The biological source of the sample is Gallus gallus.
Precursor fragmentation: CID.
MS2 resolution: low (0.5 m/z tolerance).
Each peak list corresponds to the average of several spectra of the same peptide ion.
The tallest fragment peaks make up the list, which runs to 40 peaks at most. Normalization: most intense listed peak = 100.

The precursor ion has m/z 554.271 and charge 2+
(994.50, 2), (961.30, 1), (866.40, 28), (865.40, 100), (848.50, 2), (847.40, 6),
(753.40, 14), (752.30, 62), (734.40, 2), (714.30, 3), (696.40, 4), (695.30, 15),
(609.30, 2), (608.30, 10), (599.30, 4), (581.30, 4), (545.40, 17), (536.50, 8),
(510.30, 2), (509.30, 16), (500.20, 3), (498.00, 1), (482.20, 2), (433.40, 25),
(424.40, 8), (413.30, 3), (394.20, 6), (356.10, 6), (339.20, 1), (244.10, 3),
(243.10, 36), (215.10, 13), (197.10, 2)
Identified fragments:
215.10,a2
243.10,b2
356.10,b3
394.20,y3
413.30,b4
433.40,y8(2+)
482.20,b5-H2O
500.20,b5
509.30,y4
510.30,y4 isotope
545.40,p-H2O(2+)
581.30,b6-H2O
599.30,b6
608.30,y5
609.30,y5 isotope
695.30,y6
714.30,b7
734.40,y7-H2O
752.30,y7
753.40,y7 isotope
847.40,y8-H2O
848.50,y8-H2O isotope
865.40,y8
866.40,y8 isotope
Proposed peptide: LEIGSVDC(cam)SK
Certainty: confident
Mods: carbamidomethylation on C8
Formula: C45H78N12O18S
Cleavages seen: 6 of 9
Protein match: Ovoinhibitor (SPINK5, P10184)
Location: 197-206
Residues whose order the peaks leave open: L1-E2, C8-K10